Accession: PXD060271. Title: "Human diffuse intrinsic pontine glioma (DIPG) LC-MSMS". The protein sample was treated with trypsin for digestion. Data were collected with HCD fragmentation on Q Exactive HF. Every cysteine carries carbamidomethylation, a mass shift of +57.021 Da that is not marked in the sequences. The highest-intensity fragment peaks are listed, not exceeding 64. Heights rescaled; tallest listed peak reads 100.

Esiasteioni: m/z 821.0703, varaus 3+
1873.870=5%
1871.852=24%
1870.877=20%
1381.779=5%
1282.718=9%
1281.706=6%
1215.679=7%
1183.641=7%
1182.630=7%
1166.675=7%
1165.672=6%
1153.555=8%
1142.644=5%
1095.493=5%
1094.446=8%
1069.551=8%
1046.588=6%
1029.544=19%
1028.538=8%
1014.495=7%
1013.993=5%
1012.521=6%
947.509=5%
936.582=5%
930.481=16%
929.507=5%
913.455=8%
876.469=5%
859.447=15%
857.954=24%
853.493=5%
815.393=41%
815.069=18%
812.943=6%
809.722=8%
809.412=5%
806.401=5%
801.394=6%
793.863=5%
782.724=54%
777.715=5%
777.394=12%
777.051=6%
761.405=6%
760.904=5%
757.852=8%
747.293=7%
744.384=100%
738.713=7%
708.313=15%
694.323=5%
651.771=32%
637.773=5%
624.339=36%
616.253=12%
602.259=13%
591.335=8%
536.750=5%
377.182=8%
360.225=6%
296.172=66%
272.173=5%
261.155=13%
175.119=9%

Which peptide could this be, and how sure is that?
DDGTSDRPYSHALVAGIDRYPR
Estimated confidence: very strong, 99%
Other contenders: n/a

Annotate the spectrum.
175.12 [y1], 272.17 [y2], 296.17 [y4^2+], 591.34 [y4], 616.25 [b11^2+], 651.77 [b12^2+], 708.31 [b13^2+], 744.38 [y20^3+], 747.29 [b7], 757.85 [b14^2+], 782.72 [y21^3+], 815.07 [precursor-H2O^3+], 815.39 [precursor-NH3^3+], 857.95 [y15^2+], 859.45 [y7-NH3], 876.47 [y7], 929.51 [y8-H2O], 930.48 [y8-NH3], 947.51 [y8], 1013.99 [b19^2+], 1014.50 [b19^2+ M+1], 1028.54 [y18-NH3^2+], 1029.54 [y9-NH3], 1046.59 [y9], 1094.45 [b10], 1142.64 [y10-NH3], 1870.88 [b18]